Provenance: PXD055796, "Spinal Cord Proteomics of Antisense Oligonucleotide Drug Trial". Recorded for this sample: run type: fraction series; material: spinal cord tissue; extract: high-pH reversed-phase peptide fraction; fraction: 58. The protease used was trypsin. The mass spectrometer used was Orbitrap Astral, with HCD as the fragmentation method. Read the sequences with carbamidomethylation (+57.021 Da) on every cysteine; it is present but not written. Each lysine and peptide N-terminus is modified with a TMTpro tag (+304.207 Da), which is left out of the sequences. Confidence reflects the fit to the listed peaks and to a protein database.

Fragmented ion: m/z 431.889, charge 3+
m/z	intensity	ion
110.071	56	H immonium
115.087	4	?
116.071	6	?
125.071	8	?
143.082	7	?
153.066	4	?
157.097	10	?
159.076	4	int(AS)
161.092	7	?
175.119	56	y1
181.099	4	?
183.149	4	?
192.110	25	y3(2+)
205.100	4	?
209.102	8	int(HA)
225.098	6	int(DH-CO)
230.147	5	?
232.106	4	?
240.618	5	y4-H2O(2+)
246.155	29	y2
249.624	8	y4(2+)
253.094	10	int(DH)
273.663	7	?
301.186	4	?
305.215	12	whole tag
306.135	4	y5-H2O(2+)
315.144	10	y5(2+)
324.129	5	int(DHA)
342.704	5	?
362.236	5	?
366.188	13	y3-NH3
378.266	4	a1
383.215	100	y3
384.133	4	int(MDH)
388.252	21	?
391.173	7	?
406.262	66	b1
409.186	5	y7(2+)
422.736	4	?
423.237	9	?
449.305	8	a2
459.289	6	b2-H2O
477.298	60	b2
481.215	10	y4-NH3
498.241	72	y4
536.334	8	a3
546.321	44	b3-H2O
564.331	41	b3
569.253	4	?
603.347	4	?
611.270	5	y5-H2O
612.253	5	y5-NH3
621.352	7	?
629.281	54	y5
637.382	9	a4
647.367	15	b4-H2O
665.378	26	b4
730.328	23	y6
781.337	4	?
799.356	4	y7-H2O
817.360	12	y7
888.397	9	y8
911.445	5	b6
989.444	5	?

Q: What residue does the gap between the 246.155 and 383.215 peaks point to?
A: Difference 137.060, in line with histidine (H) (residue mass 137.059).

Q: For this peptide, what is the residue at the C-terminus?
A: Arginine, symbol R.

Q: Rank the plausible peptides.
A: TASTMDHAR
Assignment confidence: 99%
Close rivals: none found

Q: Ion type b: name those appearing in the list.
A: b1, b2, b3, b4 and b6.

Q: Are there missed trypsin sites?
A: The peptide contains none.

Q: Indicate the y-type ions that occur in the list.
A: y1, y2, y3, y4, y5, y6, y7 and y8.

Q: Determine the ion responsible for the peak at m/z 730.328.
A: mz=730.328; ion=y6; description=the last 6 residues (TMDHAR), charge 1+